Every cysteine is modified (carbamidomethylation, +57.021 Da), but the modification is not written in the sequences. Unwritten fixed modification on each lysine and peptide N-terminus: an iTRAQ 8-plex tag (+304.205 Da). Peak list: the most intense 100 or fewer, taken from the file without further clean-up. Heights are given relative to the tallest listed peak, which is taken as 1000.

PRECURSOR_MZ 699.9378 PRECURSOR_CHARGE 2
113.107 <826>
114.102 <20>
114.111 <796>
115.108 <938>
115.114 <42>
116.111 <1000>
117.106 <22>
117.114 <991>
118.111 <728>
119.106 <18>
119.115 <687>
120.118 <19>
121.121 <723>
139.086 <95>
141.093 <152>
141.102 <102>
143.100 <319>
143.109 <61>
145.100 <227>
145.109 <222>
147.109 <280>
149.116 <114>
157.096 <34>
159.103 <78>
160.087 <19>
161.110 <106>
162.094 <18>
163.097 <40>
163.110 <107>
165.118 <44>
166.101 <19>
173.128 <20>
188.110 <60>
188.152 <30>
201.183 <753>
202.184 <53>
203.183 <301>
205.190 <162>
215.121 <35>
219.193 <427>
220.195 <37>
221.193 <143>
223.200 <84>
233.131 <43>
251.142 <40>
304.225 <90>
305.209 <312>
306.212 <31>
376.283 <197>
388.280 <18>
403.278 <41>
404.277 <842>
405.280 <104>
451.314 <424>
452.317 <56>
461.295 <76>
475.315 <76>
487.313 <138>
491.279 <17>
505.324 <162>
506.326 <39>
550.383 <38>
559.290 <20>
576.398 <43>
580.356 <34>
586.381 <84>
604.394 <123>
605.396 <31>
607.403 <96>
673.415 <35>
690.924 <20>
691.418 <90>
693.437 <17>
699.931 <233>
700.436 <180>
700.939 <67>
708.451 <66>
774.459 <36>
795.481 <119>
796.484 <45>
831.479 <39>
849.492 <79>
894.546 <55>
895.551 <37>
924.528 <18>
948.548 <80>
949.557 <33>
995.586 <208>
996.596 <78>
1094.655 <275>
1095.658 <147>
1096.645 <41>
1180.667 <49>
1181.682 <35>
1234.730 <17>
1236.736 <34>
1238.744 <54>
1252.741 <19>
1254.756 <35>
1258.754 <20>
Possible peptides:
#1 VTVSTGVK (0.99)
Modifications: only the fixed ones | Formula: C48[13C]14H111N15[15N]2O18 | Calculated monoisotopic mass: 1397.8703 Da | Matched intensity: 67% | Backbone bonds with an ion: 7 of 7 | From protein: Glycine dehydrogenase (decarboxylating) (gcvP, B0JQ00) | Position in protein: 407-414 | Neutral mass: 1397.861 Da
Fragment annotation: 451.314 y1 +K; 550.383 y2 +V; 607.403 y3 +G; 708.451 y4 +T; 795.481 y5 +S; 894.546 y6 +V; 995.586 y7 +T; 404.277 b1 +V; 505.324 b2 +T; 604.394 b3 +V; 691.418 b4 +S; 849.492 b6 +TG; 948.548 b7 +V; 487.313 b2-H2O; 586.381 b3-H2O; 673.415 b4-H2O; 774.459 b5-H2O; 831.479 b6-H2O; 376.283 a1; 576.398 a3; 690.924 p-H2O^2; 699.931 p^2; 305.209 whole tag; 113.107 tag reporter; 114.102 tag reporter; 114.111 tag reporter; 115.108 tag reporter; 115.114 tag reporter; 116.111 tag reporter; 117.106 tag reporter; 117.114 tag reporter; 118.111 tag reporter; 119.106 tag reporter; 119.115 tag reporter; 120.118 tag reporter; 121.121 tag reporter; 306.212 whole tag+i; 405.280 b1+i; 452.317 y1+i; 506.326 b2+i; 605.396 b3+i; 700.436 p^2+i; 700.939 p^2+2i; 796.484 y5+i; 895.551 y6+i; 949.557 b7+i; 996.596 y7+i

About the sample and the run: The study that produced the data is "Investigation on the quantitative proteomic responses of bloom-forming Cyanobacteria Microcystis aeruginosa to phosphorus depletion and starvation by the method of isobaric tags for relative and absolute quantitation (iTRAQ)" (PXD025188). The biological source of the sample is Microcystis aeruginosa. The sample: strain: FACHB-905; material: cells; medium: BG-11 with varied phosphorus; time: 7 days; mixed conditions: phosphorus 5.4 mg/L (2 replicates), 0.054 mg/L (3 replicates), 0 mg/L (3 replicates); fraction: SCX fraction 7. The proteins were cleaved with trypsin. The fragmentation method was HCD, and the measurements were made on Q Exactive HF.